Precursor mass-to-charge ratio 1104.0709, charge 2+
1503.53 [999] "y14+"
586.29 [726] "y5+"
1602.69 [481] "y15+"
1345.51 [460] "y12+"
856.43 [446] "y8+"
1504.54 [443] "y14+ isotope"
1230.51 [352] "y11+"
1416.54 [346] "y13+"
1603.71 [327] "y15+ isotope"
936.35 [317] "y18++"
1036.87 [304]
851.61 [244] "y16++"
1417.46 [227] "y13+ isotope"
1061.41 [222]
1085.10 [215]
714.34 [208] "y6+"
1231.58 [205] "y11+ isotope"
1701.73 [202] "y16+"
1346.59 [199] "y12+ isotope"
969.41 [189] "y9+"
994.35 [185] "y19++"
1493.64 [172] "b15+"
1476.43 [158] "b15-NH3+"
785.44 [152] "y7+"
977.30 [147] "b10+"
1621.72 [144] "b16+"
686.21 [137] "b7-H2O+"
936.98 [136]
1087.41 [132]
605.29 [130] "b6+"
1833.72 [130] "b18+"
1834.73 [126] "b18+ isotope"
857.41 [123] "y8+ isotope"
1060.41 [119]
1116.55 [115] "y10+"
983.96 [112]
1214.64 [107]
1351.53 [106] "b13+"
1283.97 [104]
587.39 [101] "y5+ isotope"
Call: YGDGLVVSADNFIAAKPDVQK, probability 0.99
PTMs: none
Calculated monoisotopic mass: 2206.1270 Da
Matched intensity: 85%
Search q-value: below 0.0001
Source protein: Apolipophorins (BEMITA_LOCUS5570, A0A9P0F084)
Protein positions: 3296-3316
Organism: Bemisia tabaci
Residues whose order the peaks leave open: Y1-G2, G4-L5, P17-D18, V19-K21

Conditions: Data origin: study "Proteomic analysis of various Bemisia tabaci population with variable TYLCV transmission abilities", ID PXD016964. Species: Bemisia tabaci. Conditions of this sample: material: whole adult insects; medium: cotton seedlings. Proteolysis was carried out with trypsin. The measurements were made on LTQ Orbitrap Velos. MS2 resolution: low (0.5 m/z tolerance).